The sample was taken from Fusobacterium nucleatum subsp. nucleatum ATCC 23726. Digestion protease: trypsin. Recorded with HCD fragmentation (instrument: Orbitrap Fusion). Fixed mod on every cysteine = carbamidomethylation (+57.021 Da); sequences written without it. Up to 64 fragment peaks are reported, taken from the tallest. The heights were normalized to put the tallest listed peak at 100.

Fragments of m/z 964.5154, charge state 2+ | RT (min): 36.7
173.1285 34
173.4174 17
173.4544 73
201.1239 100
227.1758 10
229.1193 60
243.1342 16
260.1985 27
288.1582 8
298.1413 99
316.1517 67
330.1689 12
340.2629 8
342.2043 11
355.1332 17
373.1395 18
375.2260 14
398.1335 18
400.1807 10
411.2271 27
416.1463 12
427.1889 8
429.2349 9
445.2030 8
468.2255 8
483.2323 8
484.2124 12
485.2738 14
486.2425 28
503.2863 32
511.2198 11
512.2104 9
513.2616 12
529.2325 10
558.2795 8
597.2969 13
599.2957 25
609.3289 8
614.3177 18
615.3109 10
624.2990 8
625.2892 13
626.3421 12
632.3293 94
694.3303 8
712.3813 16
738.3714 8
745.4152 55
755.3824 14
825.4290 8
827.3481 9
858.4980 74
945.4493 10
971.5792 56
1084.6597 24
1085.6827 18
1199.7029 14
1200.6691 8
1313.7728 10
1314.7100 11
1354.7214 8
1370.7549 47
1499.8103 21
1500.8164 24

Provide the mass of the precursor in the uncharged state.
Neutral mass = 2 × (m/z − 1.00728) = 1927.016 Da.

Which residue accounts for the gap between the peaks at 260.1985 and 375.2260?
The distance between the peaks is 115.0275, which fits the residue mass of aspartate (D), 115.0269.

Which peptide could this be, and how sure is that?
DLSLEGNDIILIEQDIK
Confidence in the match: 99%

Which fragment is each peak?
y2: 260.1985
y3: 375.2260
y4: 503.2863
y5: 632.3293
y6: 745.4152
y7: 858.4980
y8: 971.5792
y9: 1084.6597
y10: 1199.7029
y12: 1370.7549
y13: 1499.8103
b2: 229.1193
b3: 316.1517
b4: 429.2349
b5: 558.2795
b6: 615.3109
y4-H2O: 485.2738
y5-H2O: 614.3177
b3-H2O: 298.1413
b4-H2O: 411.2271
b6-H2O: 597.2969
b8-NH3: 827.3481
a2: 201.1239
a3: 288.1582
int II: 227.1758
int LE: 243.1342
int SLE: 330.1689
int IIL: 340.2629
int DII: 342.2043
int EQD: 373.1395
int EGND: 416.1463
y13 isotope: 1500.8164

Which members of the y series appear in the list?
y2, y3, y4, y5, y6, y7, y8, y9, y10, y12 and y13.